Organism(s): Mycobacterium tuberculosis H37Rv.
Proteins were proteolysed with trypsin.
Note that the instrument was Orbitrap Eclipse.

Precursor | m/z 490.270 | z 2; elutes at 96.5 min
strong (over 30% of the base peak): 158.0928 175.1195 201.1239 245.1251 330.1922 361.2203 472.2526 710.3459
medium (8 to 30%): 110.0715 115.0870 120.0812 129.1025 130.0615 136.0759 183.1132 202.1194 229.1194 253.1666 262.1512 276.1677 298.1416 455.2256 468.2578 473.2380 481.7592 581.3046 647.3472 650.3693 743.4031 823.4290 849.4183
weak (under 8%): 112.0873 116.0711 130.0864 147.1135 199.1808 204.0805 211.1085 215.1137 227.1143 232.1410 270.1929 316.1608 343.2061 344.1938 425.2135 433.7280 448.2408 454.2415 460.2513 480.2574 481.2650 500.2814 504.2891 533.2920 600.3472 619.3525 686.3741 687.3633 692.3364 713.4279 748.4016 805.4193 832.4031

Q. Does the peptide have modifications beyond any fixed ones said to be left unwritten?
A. No modification to report.

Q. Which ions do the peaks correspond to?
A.
- y(1), 175.1195
- y(1)-NH3, 158.0928
- y(6), 710.3459
- b(2)-NH3, 253.1666
- imm(F), 120.0812
- y(7)-NH3, 849.4183
- y(5), 581.3046
- p-NH3++, 481.7592
- b(5), 647.3472
- b(7), 805.4193
- imm(R-NH3), 112.0873
- p-H2O++, 481.2650
- y(7)-NH3++, 425.2135
- y(4), 480.2574
- a(5), 619.3525
- y(6)-H2O, 692.3364
- y(2)-NH3, 215.1137
- y(7)++, 433.7280
- y(3)-NH3, 316.1608
- b(2), 270.1929
- b(6), 748.4016
- b(4), 500.2814
- y(2), 232.1410

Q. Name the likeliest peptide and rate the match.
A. {"LRETFTGR": 0.99}

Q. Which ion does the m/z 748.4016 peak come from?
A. Peak at m/z 748.4016, assigned b(6): the first 6 residues (LRETFT), charge 1+.